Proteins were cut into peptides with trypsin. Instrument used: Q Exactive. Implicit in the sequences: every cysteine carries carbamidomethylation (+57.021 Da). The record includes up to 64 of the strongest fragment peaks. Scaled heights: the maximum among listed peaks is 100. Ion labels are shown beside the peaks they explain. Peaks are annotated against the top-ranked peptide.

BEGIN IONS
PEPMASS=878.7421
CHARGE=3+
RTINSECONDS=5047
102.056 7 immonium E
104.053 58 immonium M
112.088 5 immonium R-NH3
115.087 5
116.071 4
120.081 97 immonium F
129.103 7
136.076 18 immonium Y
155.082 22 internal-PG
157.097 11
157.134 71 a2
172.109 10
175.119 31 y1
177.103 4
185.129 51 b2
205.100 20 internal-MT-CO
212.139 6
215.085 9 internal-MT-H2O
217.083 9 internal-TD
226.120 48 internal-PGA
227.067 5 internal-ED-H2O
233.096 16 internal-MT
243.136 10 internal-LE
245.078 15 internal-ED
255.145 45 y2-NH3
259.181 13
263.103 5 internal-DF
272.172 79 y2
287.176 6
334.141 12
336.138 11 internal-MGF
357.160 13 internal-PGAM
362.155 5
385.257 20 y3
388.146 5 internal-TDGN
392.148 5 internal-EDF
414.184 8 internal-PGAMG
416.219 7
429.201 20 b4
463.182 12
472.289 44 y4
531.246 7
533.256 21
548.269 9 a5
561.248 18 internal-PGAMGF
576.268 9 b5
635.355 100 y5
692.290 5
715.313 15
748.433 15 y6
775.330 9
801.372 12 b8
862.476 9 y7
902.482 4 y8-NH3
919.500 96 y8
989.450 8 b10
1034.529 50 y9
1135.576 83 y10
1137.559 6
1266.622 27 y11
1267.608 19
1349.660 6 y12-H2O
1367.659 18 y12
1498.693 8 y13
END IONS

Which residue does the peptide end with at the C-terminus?
Arginine, symbol R.

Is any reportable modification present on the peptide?
None to report.

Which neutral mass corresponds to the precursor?
Taking the proton mass 1.00728 off the m/z and then multiplying by 3 gives 2633.204 Da.

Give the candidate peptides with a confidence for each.
#1 ALEDFPGAMGFMTMTDGNIYSLPR - firm

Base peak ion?
m/z 635.355 is y5: the last 5 residues (YSLPR), charge 1+.

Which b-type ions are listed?
b2, b4, b5, b8 and b10.

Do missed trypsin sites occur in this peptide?
None were missed.